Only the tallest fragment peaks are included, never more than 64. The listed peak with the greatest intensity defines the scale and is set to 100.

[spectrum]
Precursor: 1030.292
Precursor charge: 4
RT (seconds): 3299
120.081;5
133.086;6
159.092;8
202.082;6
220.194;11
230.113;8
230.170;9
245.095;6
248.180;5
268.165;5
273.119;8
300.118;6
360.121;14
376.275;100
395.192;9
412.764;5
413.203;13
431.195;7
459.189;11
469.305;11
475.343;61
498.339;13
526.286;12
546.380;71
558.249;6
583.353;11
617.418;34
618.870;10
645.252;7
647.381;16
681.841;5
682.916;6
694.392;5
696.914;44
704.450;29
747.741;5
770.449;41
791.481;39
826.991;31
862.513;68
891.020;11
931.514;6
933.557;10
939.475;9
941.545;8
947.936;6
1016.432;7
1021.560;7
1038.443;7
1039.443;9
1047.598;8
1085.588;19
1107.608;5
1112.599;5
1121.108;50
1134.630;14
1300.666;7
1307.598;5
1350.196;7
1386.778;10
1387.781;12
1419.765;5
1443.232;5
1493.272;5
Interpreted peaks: {"y1": 376.275, "y2": 475.343, "y3": 546.380, "y4": 617.418, "y5": 704.450, "y6": 791.481, "y7": 862.513, "y8": 933.557, "y9": 1047.598, "y10": 1134.630, "y13": 1419.765, "y17^2+": 939.475, "b5^2+": 412.764, "b6^2+": 469.305, "b8^2+": 583.353, "b9^2+": 618.870, "b10^2+": 647.381, "b11^2+": 696.914, "b12^2+": 770.449, "b13^2+": 826.991, "b15^2+": 891.020, "b16^2+": 941.545, "b17^2+": 1021.560, "b18^2+": 1085.588, "b19^2+": 1121.108, "b22^2+": 1300.666, "b23^2+": 1350.196, "b25^2+": 1443.232, "b19-NH3^2+": 1112.599, "internal-SN": 202.082, "internal-AGT": 230.113, "internal-PM[Oxidation]": 245.095, "internal-SNA": 273.119, "internal-PM[Oxidation]D": 360.121, "internal-PM[Oxidation]DV": 459.189, "internal-PM[Oxidation]DVGE": 645.252, "F immonium": 120.081, "whole tag": 230.170}
Match: [TMT6plex]-LRPVELPMAGVFLAGTC[Carbamidomethyl]QAPM[Oxidation]DVGEVSNAASSAAVK[TMT6plex] (prob. 99%)
Modifications: a TMT 6/10/11-plex tag on the N-terminus, carbamidomethylation on C17, oxidation on M21 and a TMT 6/10/11-plex tag on K36
Theoretical neutral mass: 4117.1416 Da
Explained intensity: 81%
Bond coverage: 26 of 35
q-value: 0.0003

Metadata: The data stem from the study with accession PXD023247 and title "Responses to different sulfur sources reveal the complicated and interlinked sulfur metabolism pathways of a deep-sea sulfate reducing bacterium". Derived from Oceanidesulfovibrio marinus. Sample conditions: run type: fraction series; strain: CS1; material: cells. Digestion of the proteins employed trypsin. MS/MS on Q Exactive Plus, fragmentation by HCD.